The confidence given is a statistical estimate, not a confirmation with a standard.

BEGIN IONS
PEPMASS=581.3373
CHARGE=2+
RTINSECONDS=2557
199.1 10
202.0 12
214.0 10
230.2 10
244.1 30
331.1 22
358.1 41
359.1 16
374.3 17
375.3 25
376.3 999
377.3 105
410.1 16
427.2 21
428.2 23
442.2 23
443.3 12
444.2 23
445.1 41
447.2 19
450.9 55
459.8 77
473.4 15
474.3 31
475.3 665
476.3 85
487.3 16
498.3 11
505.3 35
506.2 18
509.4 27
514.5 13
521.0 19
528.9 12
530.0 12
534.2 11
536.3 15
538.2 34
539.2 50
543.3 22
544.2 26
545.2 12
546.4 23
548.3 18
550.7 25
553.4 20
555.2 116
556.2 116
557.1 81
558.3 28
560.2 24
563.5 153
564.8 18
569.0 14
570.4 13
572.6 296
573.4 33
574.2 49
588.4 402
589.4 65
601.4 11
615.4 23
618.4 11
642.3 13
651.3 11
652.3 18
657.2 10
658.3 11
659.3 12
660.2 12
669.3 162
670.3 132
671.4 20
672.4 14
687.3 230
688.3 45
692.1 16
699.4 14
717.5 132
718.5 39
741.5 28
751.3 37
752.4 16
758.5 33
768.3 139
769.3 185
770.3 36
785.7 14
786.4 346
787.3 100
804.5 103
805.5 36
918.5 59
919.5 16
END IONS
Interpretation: SGVNSELVK[TMT6plex]
Estimated confidence: 99%
Other possibilities: none
PTMs: a TMT 6/10/11-plex tag on K9; Chemical formula: C47[13C]4H89N12[15N]O17; Theoretical neutral mass: 1160.6604 Da; Backbone bonds with an ion: 6 of 8; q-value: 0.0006; Source protein: Protein DEK (DEK, P35659); Protein's organism: Homo sapiens; Precursor neutral mass: 1160.660 Da
Assignments:
376.3: y1
475.3: y2
588.4: y3
717.5: y4
804.5: y5
918.5: y6
459.8: y6(2+)
244.1: b3
358.1: b4
445.1: b5
574.2: b6
687.3: b7
786.4: b8
427.2: b5-18
428.2: b5-17
556.2: b6-18
669.3: b7-18
768.3: b8-18
769.3: b8-17
572.6: parent-18(2+)
377.3: y1 iso1
476.3: y2 iso1
589.4: y3 iso1
688.3: b7 iso1
718.5: y4 iso1
770.3: b8-17 iso1
787.3: b8 iso1
805.5: y5 iso1
919.5: y6 iso1

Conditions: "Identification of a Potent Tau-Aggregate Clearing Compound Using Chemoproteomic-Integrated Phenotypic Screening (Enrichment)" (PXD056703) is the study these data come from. Taxon: Homo sapiens. Experimental condition: strain: SH-SY5Y; material: cell lysate; extract: streptavidin enrichment of probe-labelled proteins. Proteolysis: trypsin. The mass spectrometer used was Orbitrap Fusion Lumos, with CID as the fragmentation method. Expect fragment mass errors of up to 0.5 m/z.